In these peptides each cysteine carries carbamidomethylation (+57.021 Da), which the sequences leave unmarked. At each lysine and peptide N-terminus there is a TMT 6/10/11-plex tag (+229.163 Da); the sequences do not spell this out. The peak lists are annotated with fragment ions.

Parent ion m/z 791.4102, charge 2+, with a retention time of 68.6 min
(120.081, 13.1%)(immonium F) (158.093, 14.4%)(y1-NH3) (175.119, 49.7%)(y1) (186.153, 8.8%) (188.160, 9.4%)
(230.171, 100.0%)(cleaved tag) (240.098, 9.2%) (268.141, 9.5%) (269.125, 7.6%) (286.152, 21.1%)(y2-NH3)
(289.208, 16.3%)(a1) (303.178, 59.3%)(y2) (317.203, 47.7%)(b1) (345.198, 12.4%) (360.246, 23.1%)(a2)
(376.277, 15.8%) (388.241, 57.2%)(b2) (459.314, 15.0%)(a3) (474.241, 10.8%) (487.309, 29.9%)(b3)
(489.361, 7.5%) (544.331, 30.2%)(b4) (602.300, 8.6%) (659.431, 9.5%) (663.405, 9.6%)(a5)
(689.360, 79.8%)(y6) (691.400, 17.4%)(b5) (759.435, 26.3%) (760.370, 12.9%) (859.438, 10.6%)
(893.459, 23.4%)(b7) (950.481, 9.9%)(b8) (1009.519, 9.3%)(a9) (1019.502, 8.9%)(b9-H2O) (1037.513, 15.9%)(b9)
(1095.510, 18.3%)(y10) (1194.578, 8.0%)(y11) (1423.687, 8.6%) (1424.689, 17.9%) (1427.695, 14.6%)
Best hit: SAVGFSN[Deamidated]GSLEQR
Certainty: very strong, 99%
Modified residues: deamidation on N7; Monoisotopic mass: 1580.7997 Da; Precursor error: +3.9 ppm; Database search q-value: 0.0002; Protein match: G-protein coupled receptor family C group 5 member B (Gprc5b, Q923Z0); Taxon: Mus musculus; Measured neutral mass: 1580.806 Da

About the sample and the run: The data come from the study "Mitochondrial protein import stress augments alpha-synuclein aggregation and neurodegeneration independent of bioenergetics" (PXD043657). Sample origin: Mus musculus. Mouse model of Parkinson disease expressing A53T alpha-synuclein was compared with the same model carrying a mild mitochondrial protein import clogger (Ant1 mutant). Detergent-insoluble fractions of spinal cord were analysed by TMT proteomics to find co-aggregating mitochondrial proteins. Sample details: material: spinal cord, Triton X-100 insoluble fraction; extract: 0.5% Triton X-100 insoluble fraction. Digest: trypsin. Source instrument: Orbitrap Fusion Lumos.